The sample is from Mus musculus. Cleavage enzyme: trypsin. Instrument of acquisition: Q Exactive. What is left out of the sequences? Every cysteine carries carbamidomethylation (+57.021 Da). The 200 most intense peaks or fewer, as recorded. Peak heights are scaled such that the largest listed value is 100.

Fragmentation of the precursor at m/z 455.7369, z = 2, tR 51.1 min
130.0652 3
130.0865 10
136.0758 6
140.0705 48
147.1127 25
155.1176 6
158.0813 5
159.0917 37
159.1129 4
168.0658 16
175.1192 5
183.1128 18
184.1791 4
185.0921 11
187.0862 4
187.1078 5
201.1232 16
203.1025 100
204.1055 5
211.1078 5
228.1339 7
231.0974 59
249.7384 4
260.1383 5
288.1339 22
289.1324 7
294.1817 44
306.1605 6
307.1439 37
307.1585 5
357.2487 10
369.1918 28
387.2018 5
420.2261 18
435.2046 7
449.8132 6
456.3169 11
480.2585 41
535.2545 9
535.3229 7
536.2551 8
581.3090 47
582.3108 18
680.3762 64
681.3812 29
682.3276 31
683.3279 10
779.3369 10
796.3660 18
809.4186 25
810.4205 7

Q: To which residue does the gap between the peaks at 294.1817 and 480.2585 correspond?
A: The residue mass of tryptophan (W) is 186.0793, which matches the gap of 186.0768.

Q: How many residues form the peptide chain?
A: 7 residues in total.

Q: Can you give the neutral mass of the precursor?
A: (m/z − 1.00728) × 2 = 909.459 Da.

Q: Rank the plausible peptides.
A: TEVTWFK, 99%

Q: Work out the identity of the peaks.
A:
mz,ion
203.1025,a2
680.3762,y5
231.0974,b2
581.3090,y4
294.1817,y2
480.2585,y3
159.0917,imm W
681.3812,y5 13C
369.1918,VTW-H2O internal
147.1127,y1
809.4186,y6
288.1339,TW internal
582.3108,y4 13C
183.1128,VT-H2O internal
201.1232,VT internal
130.0865,y1-NH3
435.2046,TWF internal
810.4205,y6 13C
387.2018,VTW internal
260.1383,TW-CO internal
204.1055,a2 13C

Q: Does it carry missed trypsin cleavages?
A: None.